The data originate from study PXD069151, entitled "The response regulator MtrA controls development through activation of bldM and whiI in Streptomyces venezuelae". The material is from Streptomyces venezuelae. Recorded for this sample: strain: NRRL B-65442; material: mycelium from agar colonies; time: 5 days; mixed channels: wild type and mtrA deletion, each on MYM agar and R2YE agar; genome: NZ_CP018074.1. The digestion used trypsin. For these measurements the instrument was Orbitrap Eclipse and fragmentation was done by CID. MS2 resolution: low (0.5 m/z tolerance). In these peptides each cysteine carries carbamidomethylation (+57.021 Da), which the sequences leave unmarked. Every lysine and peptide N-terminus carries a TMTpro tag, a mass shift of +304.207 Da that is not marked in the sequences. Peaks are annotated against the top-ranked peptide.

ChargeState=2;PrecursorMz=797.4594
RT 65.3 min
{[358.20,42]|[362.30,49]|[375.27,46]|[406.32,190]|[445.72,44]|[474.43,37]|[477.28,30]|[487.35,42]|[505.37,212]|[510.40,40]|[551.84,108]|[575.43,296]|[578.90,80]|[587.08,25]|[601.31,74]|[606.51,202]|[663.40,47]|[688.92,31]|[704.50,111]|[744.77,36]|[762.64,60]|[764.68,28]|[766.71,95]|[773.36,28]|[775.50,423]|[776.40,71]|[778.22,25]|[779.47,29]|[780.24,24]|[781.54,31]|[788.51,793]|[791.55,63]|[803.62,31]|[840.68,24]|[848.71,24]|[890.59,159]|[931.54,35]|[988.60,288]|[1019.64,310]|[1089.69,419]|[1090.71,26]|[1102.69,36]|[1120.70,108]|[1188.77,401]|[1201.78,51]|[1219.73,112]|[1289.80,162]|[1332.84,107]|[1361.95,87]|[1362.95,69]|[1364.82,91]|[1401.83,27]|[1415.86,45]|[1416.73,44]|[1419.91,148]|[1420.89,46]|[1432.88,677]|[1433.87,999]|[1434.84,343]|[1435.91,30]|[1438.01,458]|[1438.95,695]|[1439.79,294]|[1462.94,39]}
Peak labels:
375.27  y3
474.43  y4
575.43  y5
704.50  y6
803.62  y7
931.54  y8
988.60  y9
1089.69  y10
1188.77  y11
406.32  b1
505.37  b2
606.51  b3
663.40  b4
791.55  b5
890.59  b6
1019.64  b7
1120.70  b8
1219.73  b9
1332.84  b10
1419.91  b11
358.20  y3-17
487.35  b2-18
1102.69  b8-18
1201.78  b9-18
1401.83  b11-18
788.51  precursor-18^2+
1090.71  y10 iso1
1420.89  b11 iso1
Ranking:
1) TVTGQVETVLSR, confident
Formula: C62[13C]7H121N17[15N]2O23; Calculated monoisotopic mass: 1592.9058 Da; Mass error: -1.0 ppm; Matched intensity: 45%; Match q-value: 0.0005; From protein: Dihydropyrimidinase (hydA, A0A5P2AME2); Protein positions: 427-438; Species: Streptomyces venezuelae; Neutral mass: 1592.904 Da; Order not shown by the fragments: none